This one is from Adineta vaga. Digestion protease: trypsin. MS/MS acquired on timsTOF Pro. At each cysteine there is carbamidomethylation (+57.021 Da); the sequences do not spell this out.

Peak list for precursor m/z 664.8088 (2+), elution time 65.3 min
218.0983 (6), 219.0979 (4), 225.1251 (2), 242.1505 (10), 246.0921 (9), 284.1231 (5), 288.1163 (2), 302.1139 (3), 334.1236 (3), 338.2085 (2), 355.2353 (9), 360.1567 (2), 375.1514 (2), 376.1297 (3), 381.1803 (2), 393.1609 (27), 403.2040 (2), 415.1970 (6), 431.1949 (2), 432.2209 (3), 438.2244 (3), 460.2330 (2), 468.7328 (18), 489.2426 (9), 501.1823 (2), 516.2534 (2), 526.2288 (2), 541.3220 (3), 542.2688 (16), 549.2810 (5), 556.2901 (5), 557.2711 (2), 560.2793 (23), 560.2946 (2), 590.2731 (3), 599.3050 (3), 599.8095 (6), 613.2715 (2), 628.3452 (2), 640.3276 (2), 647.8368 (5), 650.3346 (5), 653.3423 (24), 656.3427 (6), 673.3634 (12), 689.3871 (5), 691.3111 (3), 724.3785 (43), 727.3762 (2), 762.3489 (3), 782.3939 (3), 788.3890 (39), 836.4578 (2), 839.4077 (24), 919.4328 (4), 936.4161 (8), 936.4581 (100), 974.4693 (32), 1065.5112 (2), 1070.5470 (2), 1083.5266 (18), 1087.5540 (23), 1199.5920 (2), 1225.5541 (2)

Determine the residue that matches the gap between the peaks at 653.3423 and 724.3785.
A gap of 71.0362 fits alanine (A), residue mass 71.0371.

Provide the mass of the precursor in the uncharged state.
Using (m/z − 1.00728) × 2, the mass is 1327.603 Da.

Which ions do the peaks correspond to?
218.0983 a(2) | 246.0921 b(2) | 284.1231 int. PDA | 360.1567 int. FPD | 375.1514 b(3)-H2O | 376.1297 b(3)-NH3 | 381.1803 int. PDAP | 393.1609 b(3) | 431.1949 int. FPDA | 468.7328 y(8)²⁺ | 542.2688 y(9)²⁺ | 556.2901 y(4) | 653.3423 y(5) | 691.3111 int. PDAPYF | 724.3785 y(6) | 839.4077 y(7) | 919.4328 y(8)-NH3 | 936.4581 y(8) | 1065.5112 y(9)-H2O | 1083.5266 y(9)

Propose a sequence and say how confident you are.
NMFPDAPYFAR
Confidence: 0.99

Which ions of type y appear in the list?
y4, y5, y6, y7, y8 and y9.

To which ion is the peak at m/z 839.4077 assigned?
The signal at m/z 839.4077 corresponds to y(7), namely the last 7 residues (DAPYFAR), charge 1+.

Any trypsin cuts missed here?
No.